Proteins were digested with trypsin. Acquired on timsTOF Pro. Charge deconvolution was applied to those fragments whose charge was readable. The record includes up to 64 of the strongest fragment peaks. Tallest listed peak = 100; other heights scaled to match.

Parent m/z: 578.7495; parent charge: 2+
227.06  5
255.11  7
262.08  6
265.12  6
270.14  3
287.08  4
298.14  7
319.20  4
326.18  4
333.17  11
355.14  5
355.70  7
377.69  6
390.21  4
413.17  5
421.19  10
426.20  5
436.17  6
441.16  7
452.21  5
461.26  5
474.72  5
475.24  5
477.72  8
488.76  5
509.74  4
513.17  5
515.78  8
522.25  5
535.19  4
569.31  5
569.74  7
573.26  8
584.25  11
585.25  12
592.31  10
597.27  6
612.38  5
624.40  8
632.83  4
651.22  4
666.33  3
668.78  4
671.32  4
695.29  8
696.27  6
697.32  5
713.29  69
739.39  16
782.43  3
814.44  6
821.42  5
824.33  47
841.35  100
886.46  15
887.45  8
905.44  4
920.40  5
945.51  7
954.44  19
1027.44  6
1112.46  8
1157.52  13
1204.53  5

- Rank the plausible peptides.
  - DSLQEYMDR [almost certain, 99%]

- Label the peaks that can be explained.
  841.35: y6
713.29: y5
954.44: y7
584.25: y4
421.19: y3
695.29: y5-18
477.72: y7(2+)
298.14: b3-18
569.74: prec-18(2+)
426.20: b4-18